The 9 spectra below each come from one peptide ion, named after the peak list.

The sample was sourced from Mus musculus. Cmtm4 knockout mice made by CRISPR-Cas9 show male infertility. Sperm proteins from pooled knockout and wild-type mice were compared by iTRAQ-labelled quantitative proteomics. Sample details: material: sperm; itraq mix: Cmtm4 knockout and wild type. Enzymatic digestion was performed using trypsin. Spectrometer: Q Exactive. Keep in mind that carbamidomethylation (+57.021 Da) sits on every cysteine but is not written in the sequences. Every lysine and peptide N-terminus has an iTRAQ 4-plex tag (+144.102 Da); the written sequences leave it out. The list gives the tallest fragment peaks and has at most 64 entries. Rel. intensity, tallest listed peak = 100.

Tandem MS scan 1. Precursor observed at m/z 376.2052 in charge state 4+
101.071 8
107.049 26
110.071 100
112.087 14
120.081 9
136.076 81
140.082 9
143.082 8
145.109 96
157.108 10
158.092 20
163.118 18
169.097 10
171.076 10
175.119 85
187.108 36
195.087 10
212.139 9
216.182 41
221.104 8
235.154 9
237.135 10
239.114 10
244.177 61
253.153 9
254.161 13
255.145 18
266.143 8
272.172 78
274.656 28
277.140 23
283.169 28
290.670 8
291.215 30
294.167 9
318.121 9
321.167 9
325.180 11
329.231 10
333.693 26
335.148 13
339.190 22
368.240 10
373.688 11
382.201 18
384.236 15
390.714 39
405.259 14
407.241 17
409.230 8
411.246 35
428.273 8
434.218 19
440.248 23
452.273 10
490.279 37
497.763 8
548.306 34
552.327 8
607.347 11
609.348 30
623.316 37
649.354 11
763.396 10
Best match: VYTDVNTHRPR
P(correct): 99%
Close rivals: none close
Modifications: only the fixed ones
Error: -0.1 ppm
Taxon: Mus musculus
Stretches of unproven order: none
Marked peaks:
imm(H)	110.071
imm(R-NH3)	112.087
imm(Y)	136.076
intact tag	145.109
y1-H2O	157.108
y1-NH3	158.092
y1	175.119
a1	216.182
int. TH-H2O	221.104
int. TH	239.114
b1	244.177
y2-H2O	254.161
y2-NH3	255.145
y2	272.172
y4-NH3(2+)	274.656
y4(2+)	283.169
int. HR	294.167
y5-NH3(2+)	325.180
y5(2+)	333.693
y6-NH3(2+)	382.201
y6(2+)	390.714
b2	407.241
y3-NH3	411.246
y3	428.273
y7(2+)	440.248
b3-H2O	490.279
y8(2+)	497.763
y4-NH3	548.306
b4	623.316
y5-NH3	649.354
y6-NH3	763.396

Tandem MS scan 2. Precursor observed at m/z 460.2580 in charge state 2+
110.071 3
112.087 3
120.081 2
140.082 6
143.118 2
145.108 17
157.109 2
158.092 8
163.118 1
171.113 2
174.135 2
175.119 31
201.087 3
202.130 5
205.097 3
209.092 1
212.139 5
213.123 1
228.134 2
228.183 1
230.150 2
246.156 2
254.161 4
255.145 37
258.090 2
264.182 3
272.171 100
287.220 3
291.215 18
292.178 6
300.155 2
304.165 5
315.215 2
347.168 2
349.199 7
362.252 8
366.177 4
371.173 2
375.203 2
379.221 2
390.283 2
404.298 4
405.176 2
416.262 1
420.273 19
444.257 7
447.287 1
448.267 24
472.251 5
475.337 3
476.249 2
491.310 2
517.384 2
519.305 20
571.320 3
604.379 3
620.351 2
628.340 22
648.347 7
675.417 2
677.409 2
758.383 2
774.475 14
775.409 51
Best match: FGVAEPR
P(correct): 99%
Close rivals: none close
Modifications: only the fixed ones
Error: -3.3 ppm
Taxon: Mus musculus
Stretches of unproven order: none
Marked peaks:
imm(R-NH3)	112.087
imm(F)	120.081
int. VA-CO	143.118
intact tag	145.108
y1-H2O	157.109
y1-NH3	158.092
int. VA	171.113
y1	175.119
int. AE	201.087
int. GVA	228.134
y2-H2O	254.161
y2-NH3	255.145
a1	264.182
y2	272.171
b1	292.178
int. VAE	300.155
b2	349.199
a3	420.273
b3	448.267
y4	472.251
a4	491.310
b4	519.305
y5	571.320
a5	620.351
y6	628.340
b5	648.347

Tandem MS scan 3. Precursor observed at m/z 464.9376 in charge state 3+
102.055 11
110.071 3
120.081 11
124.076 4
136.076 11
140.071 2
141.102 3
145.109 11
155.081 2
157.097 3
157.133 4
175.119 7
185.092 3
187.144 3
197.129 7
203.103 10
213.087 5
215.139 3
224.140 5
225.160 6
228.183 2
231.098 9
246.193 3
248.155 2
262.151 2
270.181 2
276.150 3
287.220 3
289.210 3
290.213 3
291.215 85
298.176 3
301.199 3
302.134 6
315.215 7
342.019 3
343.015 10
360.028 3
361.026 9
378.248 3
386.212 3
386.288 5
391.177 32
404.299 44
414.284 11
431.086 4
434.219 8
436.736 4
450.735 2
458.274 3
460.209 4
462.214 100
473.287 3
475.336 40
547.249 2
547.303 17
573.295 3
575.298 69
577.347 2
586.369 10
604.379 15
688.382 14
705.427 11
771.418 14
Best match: MDAILTEAIK
P(correct): 99%
Close rivals: none close
Modifications: only the fixed ones
Error: -2.0 ppm
Taxon: Mus musculus
Stretches of unproven order: none
Marked peaks:
imm(E)	102.055
intact tag	145.109
int. LT-CO	187.144
int. LT-H2O	197.129
int. TE-CO	203.103
int. TE-H2O	213.087
int. LT	215.139
int. TE	231.098
a1	248.155
b1	276.150
y1	291.215
int. TEA	302.134
y2-H2O	386.288
b2	391.177
y2	404.299
a3	434.219
b3	462.214
y3	475.336
a4	547.303
b4	575.298
y4-H2O	586.369
y4	604.379
b5	688.382
y5	705.427
b6-H2O	771.418

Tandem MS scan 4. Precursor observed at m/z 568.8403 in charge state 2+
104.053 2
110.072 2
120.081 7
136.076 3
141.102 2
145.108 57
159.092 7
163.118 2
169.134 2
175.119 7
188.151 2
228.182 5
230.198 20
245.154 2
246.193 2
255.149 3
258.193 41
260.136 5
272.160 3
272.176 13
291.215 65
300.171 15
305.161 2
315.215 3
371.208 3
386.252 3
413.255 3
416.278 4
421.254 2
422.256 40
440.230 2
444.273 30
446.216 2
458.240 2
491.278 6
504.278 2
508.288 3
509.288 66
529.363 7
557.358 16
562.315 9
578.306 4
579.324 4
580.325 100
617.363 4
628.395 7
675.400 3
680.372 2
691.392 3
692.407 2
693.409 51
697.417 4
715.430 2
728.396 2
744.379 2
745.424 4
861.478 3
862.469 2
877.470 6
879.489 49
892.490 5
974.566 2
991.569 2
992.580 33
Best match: LWIASMK
P(correct): 99%
Close rivals: none close
Modifications: only the fixed ones
Error: -0.6 ppm
Taxon: Mus musculus
Stretches of unproven order: none
Marked peaks:
imm(M)	104.053
intact tag	145.108
imm(W)	159.092
a1	230.198
b1	258.193
int. IAS	272.160
int. WI-CO	272.176
y1	291.215
int. WI	300.171
int. WIA	371.208
a2	416.278
y2	422.256
b2	444.273
int. WIAS	458.240
y3-H2O	491.278
y3	509.288
a3	529.363
b3	557.358
y4-H2O	562.315
y4	580.325
b4	628.395
y5-H2O	675.400
y5	693.409
b5-H2O	697.417
b5	715.430
y6-H2O	861.478
y6-NH3	862.469
y6	879.489

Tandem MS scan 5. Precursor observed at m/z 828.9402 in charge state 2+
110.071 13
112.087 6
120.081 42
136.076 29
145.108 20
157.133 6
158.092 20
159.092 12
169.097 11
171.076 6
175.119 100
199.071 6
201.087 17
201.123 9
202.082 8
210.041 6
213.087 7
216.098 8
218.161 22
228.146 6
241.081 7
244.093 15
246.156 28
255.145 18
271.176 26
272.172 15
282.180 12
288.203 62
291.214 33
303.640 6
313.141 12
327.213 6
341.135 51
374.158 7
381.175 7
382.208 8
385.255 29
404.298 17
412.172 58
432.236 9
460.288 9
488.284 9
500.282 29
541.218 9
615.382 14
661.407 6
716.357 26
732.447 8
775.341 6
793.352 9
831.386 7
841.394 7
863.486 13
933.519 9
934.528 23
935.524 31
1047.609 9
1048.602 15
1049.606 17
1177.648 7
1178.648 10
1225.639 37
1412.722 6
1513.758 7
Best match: TWPAIIDTDDLPR
P(correct): 99%
Close rivals: none close
Modifications: only the fixed ones
Error: +1.1 ppm
Taxon: Mus musculus
Stretches of unproven order: P3-I6, T8-D9
Marked peaks:
imm(R-NH3)	112.087
intact tag	145.108
y1-NH3	158.092
imm(W)	159.092
y1	175.119
a1	218.161
b1	246.156
y2-NH3	255.145
y2	272.172
int. PAI	282.180
y3	385.255
b2	432.236
y4	500.282
y6	716.357
y7	831.386
y11	1225.639

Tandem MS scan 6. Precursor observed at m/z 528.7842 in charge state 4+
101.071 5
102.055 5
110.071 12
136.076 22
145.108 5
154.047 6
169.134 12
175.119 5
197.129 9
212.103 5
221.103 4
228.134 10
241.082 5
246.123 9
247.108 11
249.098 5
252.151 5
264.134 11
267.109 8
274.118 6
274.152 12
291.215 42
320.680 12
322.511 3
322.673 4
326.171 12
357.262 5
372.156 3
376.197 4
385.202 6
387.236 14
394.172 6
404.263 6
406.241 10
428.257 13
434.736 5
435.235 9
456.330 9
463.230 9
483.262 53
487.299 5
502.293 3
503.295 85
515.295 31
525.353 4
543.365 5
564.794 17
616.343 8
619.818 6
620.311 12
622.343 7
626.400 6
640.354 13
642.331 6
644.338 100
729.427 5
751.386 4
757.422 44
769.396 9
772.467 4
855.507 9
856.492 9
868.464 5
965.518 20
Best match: ELQELVQYPVEHPDK
P(correct): 99%
Close rivals: none close
Modifications: only the fixed ones
Error: -3.1 ppm
Taxon: Mus musculus
Stretches of unproven order: none
Marked peaks:
imm(Q)	101.071
imm(E)	102.055
imm(H)	110.071
imm(Y)	136.076
intact tag	145.108
int. PV-CO	169.134
int. PV	197.129
int. VQ	228.134
int. EH-H2O	249.098
y3(2+)	252.151
int. EH	267.109
b1	274.152
y1	291.215
y4(2+)	320.680
y7(3+)	322.511
int. PVE	326.171
y5-H2O(2+)	376.197
y5(2+)	385.202
b2	387.236
y2	406.241
y6(2+)	434.736
int. PVEH	463.230
y7(2+)	483.262
a3	487.299
y3	503.295
b3	515.295
y8(2+)	564.794
a4	616.343
y9-H2O(2+)	619.818
y9-NH3(2+)	620.311
y4-H2O	622.343
y4	640.354
b4	644.338
a5	729.427
y5-H2O	751.386
b5	757.422
y5	769.396
b6	856.492
y6	868.464
y7	965.518

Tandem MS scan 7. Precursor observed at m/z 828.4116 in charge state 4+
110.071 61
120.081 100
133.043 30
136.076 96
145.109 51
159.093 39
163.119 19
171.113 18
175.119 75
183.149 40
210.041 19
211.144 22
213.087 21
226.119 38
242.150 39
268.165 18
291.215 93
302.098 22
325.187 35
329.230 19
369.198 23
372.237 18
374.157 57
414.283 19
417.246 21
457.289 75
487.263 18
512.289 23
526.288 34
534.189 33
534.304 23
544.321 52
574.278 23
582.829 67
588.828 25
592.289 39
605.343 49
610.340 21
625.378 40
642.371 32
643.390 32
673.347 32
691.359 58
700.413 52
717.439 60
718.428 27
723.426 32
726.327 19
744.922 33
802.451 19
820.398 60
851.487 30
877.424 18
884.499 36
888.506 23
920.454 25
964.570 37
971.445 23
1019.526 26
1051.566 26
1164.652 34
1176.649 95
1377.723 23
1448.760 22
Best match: M[Oxidation]VNSVEGCADDALAGLVASNPDLQLLQGHR
P(correct): 90%
Close rivals: none close
Modifications: oxidation on M1
Error: -0.9 ppm
Taxon: Mus musculus
Stretches of unproven order: M1-S4, C8-V17, S19-N20, P21-D22, L26-Q27, G28-H29
Marked peaks:
imm(H)	110.071
imm(C(cam))	133.043
intact tag	145.109
y1	175.119
int. LAG	242.150
int. ADD	302.098
y3	369.198
b4-H2O	574.278
y10(2+)	588.828
b4	592.289
y5	610.340
b5-H2O	673.347
b5	691.359
y6	723.426
b6	820.398
y7	851.487
b7	877.424
y8	964.570
y10	1176.649
y12	1377.723
y13	1448.760

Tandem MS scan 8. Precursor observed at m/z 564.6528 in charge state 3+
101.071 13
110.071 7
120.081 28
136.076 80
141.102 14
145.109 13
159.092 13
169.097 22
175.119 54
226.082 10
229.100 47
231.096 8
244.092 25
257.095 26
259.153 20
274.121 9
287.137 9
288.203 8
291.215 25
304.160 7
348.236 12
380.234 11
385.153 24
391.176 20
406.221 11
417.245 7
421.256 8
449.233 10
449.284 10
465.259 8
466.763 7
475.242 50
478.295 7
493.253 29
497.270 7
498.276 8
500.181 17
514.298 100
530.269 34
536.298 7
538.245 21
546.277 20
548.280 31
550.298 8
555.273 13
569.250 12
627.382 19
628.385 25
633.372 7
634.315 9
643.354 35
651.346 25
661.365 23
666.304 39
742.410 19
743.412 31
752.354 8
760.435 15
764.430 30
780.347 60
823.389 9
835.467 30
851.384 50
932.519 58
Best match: TQSSLVPALTEFVR
P(correct): 99%
Close rivals: none close
Modifications: only the fixed ones
Error: -0.6 ppm
Taxon: Mus musculus
Stretches of unproven order: T1-S4, F12-V13
Marked peaks:
imm(Q)	101.071
imm(F)	120.081
intact tag	145.109
y1	175.119
y3	421.256
y8(2+)	466.763
b4-H2O	530.269
b4	548.280
y4	550.298
a5	633.372
y5-NH3	634.315
b5-H2O	643.354
y5	651.346
b5	661.365
b6-NH3	743.412
b6	760.435
y6	764.430
y7	835.467
y8	932.519

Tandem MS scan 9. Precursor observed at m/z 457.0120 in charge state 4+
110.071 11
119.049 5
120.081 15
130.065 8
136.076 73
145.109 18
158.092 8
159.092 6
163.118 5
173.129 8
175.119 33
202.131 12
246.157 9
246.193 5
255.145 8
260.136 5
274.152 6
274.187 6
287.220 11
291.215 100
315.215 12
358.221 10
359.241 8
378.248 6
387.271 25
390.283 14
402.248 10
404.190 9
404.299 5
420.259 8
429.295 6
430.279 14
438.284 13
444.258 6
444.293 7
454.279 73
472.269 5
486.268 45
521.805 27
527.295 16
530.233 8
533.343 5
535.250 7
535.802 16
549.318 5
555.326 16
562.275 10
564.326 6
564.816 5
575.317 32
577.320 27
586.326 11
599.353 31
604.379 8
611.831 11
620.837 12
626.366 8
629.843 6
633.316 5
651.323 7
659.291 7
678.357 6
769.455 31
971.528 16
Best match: ELIREEGVTSLYK
P(correct): 99%
Close rivals: none close
Modifications: only the fixed ones
Error: -2.6 ppm
Taxon: Mus musculus
Stretches of unproven order: L2-G7
Marked peaks:
imm(Y)	136.076
intact tag	145.109
a1	246.157
b1	274.152
y1-NH3	274.187
y1	291.215
a2	359.241
y2	454.279
b7(2+)	486.268
b8(2+)	535.802
b9-H2O(2+)	577.320
b9(2+)	586.326
b10-H2O(2+)	620.837
b10(2+)	629.843
b7	971.528